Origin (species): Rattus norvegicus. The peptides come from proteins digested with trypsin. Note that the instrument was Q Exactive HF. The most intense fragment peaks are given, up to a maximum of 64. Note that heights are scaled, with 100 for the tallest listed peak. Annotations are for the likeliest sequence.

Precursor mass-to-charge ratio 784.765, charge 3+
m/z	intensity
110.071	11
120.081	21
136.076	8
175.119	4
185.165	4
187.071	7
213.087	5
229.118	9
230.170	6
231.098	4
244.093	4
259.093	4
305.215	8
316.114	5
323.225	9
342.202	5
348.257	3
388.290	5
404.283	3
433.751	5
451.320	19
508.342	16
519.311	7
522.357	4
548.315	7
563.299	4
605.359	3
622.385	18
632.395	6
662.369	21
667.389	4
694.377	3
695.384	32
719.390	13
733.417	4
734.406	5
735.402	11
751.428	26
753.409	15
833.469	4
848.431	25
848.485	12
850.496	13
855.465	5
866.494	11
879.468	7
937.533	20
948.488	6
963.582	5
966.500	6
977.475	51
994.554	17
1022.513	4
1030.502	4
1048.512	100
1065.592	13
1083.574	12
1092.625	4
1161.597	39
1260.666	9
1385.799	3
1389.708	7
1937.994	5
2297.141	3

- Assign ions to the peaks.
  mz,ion
187.071,internal-GE
229.118,internal-EV
231.098,internal-EE-CO
244.093,internal-EN
259.093,internal-EE
305.215,cleaved tag
316.114,internal-GEE
342.202,internal-IVE
451.320,y1
508.342,y2
563.299,b2
605.359,y3-NH3
622.385,y3
662.369,b3
719.390,b4
733.417,y4-H2O
734.406,y4-NH3
751.428,y4
833.469,y5-NH3
848.431,b5
850.496,y5
963.582,y6
977.475,b6
1030.502,b7-H2O
1048.512,b7
1092.625,y7
1161.597,b8
1260.666,b9
1389.708,b10

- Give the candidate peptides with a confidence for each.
  [TMTpro]-EEVGEEAIVELVENGK[TMTpro]
Confidence: confident, 99%